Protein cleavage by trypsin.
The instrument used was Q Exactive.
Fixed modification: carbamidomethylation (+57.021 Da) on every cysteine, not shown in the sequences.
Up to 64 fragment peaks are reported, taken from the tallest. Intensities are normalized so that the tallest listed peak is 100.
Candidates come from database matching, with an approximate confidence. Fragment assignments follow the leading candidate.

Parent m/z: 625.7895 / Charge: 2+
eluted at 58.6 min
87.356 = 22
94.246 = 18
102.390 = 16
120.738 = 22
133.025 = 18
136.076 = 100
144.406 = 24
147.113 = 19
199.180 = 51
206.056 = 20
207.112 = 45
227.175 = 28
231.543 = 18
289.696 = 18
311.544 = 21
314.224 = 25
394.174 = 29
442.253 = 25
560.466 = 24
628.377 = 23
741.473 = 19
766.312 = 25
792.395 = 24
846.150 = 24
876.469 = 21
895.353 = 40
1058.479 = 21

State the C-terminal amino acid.
The residue is lysine (K).

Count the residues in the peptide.
10 residues long.

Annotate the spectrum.
y1+ +K	147.11
y3+ +SC	394.17
y6+ +WGE	766.31
y7+ +E	895.35
b2+ +IL	227.18
a2+	199.18

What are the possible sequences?
ILEEWGESCK (0.99)

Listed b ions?
b2.